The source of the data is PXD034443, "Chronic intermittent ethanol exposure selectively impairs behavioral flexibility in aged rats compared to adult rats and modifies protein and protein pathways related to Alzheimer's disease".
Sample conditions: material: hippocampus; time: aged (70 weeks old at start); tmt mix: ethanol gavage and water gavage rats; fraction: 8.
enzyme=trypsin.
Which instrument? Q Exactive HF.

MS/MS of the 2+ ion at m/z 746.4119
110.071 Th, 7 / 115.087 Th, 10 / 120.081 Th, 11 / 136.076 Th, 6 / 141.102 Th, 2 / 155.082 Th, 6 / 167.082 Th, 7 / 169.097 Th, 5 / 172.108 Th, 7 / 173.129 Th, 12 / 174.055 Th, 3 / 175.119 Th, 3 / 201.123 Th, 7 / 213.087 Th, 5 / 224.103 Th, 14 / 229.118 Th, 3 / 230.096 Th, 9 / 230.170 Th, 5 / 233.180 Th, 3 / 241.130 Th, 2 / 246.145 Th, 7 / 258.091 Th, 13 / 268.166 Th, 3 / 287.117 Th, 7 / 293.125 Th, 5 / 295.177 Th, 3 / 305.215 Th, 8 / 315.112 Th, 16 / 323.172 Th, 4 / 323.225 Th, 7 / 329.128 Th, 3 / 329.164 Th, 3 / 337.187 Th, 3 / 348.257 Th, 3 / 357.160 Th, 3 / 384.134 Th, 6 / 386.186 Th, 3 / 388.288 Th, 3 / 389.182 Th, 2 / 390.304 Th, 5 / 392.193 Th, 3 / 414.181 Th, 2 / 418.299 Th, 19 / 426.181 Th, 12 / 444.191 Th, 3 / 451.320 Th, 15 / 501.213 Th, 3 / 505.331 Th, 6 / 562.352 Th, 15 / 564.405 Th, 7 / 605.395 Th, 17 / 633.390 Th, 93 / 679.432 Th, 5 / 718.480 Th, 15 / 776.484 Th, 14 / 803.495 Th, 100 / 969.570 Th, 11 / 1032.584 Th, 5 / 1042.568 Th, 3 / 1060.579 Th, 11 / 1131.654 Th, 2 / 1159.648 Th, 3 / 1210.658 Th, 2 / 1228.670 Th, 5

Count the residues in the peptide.
Peptide length = 12 residues.

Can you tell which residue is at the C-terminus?
N (asparagine).

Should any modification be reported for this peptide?
Yes. To be listed: a TMTpro tag on the N-terminus and carbamidomethylation on C8.

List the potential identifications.
1) (tmtpro)-ISGAIGPC(cam)VSLN (99%)

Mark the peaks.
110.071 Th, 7 [?] / 115.087 Th, 10 [?] / 120.081 Th, 11 [?] / 136.076 Th, 6 [?] / 141.102 Th, 2 [?] / 155.082 Th, 6 [internal-GP] / 167.082 Th, 7 [?] / 169.097 Th, 5 [?] / 172.108 Th, 7 [?] / 173.129 Th, 12 [internal-SL-CO] / 174.055 Th, 3 [?] / 175.119 Th, 3 [?] / 201.123 Th, 7 [internal-SL] / 213.087 Th, 5 [?] / 224.103 Th, 14 [?] / 229.118 Th, 3 [y2-NH3] / 230.096 Th, 9 [internal-PC(cam)-CO] / 230.170 Th, 5 [?] / 233.180 Th, 3 [?] / 241.130 Th, 2 [?] / 246.145 Th, 7 [y2] / 258.091 Th, 13 [internal-PC(cam)] / 268.166 Th, 3 [internal-IGP] / 287.117 Th, 7 [?] / 293.125 Th, 5 [?] / 295.177 Th, 3 [?] / 305.215 Th, 8 [intact tag] / 315.112 Th, 16 [internal-GPC(cam)] / 323.172 Th, 4 [?] / 323.225 Th, 7 [?] / 329.128 Th, 3 [?] / 329.164 Th, 3 [?] / 337.187 Th, 3 [?] / 348.257 Th, 3 [?] / 357.160 Th, 3 [internal-PC(cam)V] / 384.134 Th, 6 [?] / 386.186 Th, 3 [?] / 388.288 Th, 3 [?] / 389.182 Th, 2 [?] / 390.304 Th, 5 [a1] / 392.193 Th, 3 [?] / 414.181 Th, 2 [internal-GPC(cam)V] / 418.299 Th, 19 [b1] / 426.181 Th, 12 [?] / 444.191 Th, 3 [internal-PC(cam)VS] / 451.320 Th, 15 [?] / 501.213 Th, 3 [?] / 505.331 Th, 6 [b2] / 562.352 Th, 15 [b3] / 564.405 Th, 7 [?] / 605.395 Th, 17 [a4] / 633.390 Th, 93 [b4] / 679.432 Th, 5 [?] / 718.480 Th, 15 [?] / 776.484 Th, 14 [?] / 803.495 Th, 100 [b6] / 969.570 Th, 11 [?] / 1032.584 Th, 5 [a8] / 1042.568 Th, 3 [b8-H2O] / 1060.579 Th, 11 [b8] / 1131.654 Th, 2 [a9] / 1159.648 Th, 3 [b9] / 1210.658 Th, 2 [?] / 1228.670 Th, 5 [b10-H2O]

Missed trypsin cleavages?
No missed cleavages.